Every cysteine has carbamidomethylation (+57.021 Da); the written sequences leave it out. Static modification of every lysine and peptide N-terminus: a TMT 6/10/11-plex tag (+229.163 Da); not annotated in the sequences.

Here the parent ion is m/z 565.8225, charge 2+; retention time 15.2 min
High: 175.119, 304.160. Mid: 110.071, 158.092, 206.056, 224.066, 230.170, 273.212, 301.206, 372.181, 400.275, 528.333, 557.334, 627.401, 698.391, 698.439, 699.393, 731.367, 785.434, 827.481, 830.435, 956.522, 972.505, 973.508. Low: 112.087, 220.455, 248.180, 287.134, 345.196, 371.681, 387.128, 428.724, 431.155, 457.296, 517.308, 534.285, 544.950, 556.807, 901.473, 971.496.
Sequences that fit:
#1 AVGAVAEER | 0.99
Modified residues: only the fixed ones
Molecular formula: C45[13C]4H84N13[15N]O16
Precursor error: +0.9 ppm
Bond coverage: 8 of 8
Protein: Leucine-binding protein domain-containing protein (DQK91_05260, A0A6P1ZKE0)
Species: Oceanidesulfovibrio marinus
Order taken from the database: none
What each peak is: y1 (175.119); y2 (304.160); y7 (731.367); y8 (830.435); b1 (301.206); b2 (400.275); b3 (457.296); b4 (528.333); b5 (627.401); b6 (698.439); b7 (827.481); b8 (956.522); y1-NH3 (158.092); y2-NH3 (287.134); a1 (273.212); immonium R-NH3 (112.087); whole tag (230.170)

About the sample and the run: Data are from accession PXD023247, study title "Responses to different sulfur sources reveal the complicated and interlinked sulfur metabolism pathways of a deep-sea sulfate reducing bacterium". The sample was sourced from Oceanidesulfovibrio marinus. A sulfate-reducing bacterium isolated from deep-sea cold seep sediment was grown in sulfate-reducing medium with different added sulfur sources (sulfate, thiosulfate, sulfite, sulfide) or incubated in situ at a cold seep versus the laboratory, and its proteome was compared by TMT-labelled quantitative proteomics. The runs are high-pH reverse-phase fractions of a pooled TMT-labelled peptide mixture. Conditions of this sample: run type: fraction series; strain: CS1; material: cells. Digest: trypsin. Instrument = Q Exactive Plus; fragmentation = HCD.